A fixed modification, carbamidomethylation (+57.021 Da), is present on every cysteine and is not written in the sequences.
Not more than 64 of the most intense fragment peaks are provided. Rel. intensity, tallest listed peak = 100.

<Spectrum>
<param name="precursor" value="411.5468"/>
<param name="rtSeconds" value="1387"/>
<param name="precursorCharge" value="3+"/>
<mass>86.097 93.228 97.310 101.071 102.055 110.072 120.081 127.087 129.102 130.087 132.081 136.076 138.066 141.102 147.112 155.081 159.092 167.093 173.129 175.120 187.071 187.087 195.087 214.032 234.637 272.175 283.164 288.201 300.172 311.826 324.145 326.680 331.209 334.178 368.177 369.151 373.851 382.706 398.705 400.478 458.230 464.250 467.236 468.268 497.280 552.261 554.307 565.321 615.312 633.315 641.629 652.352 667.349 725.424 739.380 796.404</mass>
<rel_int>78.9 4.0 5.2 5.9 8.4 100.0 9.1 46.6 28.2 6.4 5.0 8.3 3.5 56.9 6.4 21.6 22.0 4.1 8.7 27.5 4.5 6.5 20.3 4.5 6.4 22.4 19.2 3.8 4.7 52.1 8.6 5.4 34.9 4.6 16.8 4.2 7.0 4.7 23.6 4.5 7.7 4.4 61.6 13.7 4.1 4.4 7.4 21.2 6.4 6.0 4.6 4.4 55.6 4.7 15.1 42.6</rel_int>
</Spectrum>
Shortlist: {"IWHGSSPHGVR": "confident, 99%"}
Modifications: none
Elemental formula: C55H81N19O14
Calculated monoisotopic mass: 1231.6210 Da
Precursor error: -2.0 ppm
Bonds covered: 9 of 10
Peaks accounted for: 110.072 (H immonium), 86.097 (L/I immonium), 467.236 (y(9)++), 311.826 (y(9)+++), 796.404 (y(8)+), 331.209 (y(3)+), 175.120 (y(1)+), 398.705 (y(8)++), 272.175 (a(2)+), 159.092 (W immonium), 565.321 (y(5)+), 195.087 (int HG), 283.164 (y(5)++), 739.380 (y(7)+), 468.268 (y(4)+), 324.145 (int WH), 458.230 (y(9)-H2O++), 373.851 (y(10)+++), 234.637 (y(4)++), 326.680 (y(6)++), 300.172 (b(2)+), 652.352 (y(6)+), 369.151 (int HGSS), 167.093 (int HG-CO)

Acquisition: The biological material was derived from Homo sapiens. Conditions of this sample: material: lung tissue; clinical group: adjacent non-malignant lung tissue; method: nanoLC-MS/MS, Q Exactive Plus, data-dependent, label-free. Fragmentation mode: HCD.